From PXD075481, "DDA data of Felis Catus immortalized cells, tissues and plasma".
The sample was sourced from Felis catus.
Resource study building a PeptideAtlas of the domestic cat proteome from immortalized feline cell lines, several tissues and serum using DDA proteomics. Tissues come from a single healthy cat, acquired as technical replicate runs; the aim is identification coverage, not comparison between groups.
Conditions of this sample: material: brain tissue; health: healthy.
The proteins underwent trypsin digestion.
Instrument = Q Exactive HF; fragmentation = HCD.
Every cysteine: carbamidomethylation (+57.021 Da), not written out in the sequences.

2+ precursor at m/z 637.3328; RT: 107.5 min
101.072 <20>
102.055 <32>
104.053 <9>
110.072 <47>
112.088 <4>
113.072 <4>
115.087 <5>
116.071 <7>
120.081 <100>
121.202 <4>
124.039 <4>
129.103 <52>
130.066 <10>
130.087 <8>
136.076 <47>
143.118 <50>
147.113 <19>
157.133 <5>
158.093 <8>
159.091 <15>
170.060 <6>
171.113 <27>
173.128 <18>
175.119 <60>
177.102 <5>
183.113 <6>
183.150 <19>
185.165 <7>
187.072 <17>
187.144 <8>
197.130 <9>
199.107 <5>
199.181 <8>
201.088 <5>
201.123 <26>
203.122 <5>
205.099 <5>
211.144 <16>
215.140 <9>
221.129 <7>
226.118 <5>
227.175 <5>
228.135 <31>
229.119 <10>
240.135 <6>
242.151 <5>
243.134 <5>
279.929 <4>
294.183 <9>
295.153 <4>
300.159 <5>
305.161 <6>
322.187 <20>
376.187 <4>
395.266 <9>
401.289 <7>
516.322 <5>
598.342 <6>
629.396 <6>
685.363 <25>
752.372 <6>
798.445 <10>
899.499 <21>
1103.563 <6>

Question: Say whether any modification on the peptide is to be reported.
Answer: Yep: oxidation on M4.

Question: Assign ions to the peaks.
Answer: 175.119 y1 +R, 322.187 y2 +F, 598.342 y4 +YL, 685.363 y5 +S, 798.445 y6 +L, 899.499 y7 +T, 1103.563 y9 +GM[+15.9949], 171.113 b2 +GL, 228.135 b3 +G, 158.093 y1-NH3, 305.161 y2-NH3, 143.118 a2, 173.128 internal-LS-CO, 183.113 internal-LS-H2O, 187.144 internal-TL-CO, 197.130 internal-TL-H2O, 201.123 internal-LS, 215.140 internal-TL, 104.053 imm M, 112.088 imm R-NH3, 120.081 imm F, 136.076 imm Y

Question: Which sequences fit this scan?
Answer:
* GLGM[+15.9949]TLSYLFR (prob. 99%)

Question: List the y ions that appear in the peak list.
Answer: y1, y2, y4, y5, y6, y7 and y9.